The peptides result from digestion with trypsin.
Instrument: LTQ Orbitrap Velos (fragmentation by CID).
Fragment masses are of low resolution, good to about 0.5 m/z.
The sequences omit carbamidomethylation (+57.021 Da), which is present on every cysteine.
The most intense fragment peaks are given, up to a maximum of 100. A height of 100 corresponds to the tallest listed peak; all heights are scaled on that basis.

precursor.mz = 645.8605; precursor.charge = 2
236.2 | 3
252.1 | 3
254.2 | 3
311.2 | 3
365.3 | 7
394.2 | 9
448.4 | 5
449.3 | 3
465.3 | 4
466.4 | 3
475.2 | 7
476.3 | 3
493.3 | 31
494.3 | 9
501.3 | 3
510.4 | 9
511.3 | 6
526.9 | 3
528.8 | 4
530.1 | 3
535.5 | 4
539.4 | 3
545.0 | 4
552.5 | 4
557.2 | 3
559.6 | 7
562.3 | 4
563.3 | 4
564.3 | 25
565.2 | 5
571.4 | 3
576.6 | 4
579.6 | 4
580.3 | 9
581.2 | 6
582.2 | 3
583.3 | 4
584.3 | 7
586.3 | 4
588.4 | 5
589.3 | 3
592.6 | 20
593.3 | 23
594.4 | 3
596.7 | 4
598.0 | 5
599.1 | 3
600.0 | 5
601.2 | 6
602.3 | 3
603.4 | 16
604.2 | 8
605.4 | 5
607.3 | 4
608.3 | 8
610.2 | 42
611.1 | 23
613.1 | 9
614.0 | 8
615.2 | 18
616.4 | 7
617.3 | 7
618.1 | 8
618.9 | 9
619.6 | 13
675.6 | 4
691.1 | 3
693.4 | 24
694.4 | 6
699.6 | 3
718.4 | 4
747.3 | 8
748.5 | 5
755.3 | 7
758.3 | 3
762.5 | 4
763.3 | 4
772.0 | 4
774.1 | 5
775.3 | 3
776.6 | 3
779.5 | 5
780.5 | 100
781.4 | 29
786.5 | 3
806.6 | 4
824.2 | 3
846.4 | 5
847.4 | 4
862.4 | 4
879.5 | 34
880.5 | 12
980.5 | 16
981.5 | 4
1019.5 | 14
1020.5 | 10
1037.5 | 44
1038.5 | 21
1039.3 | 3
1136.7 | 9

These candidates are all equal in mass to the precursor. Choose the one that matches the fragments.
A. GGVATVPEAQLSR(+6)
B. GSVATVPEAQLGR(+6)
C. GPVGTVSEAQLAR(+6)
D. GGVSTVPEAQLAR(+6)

Result: C, GPVGTVSEAQLAR(+6). b and y ions matched in the spectrum: 6 for A, 2 for B, 16 for C and 11 for D.

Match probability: 99%
Labelled peaks: y2 252.1 | y3 365.3 | y4 493.3 | y5 564.3 | y6 693.4 | y7 780.5 | y8 879.5 | y9 980.5 | y10 1037.5 | y11 1136.7 | b3 254.2 | b4 311.2 | y4-18 475.2 | y7-18 762.5 | y7-17 763.3 | y8-17 862.4 | y10-18 1019.5 | y10-18(2+) 510.4 | b3-18 236.2 | b5-18 394.2 | b7-18 580.3 | y4 M+1 494.3 | y5 M+1 565.2 | y6 M+1 694.4 | y7 M+1 781.4 | y8 M+1 880.5 | y9 M+1 981.5 | y10 M+1 1038.5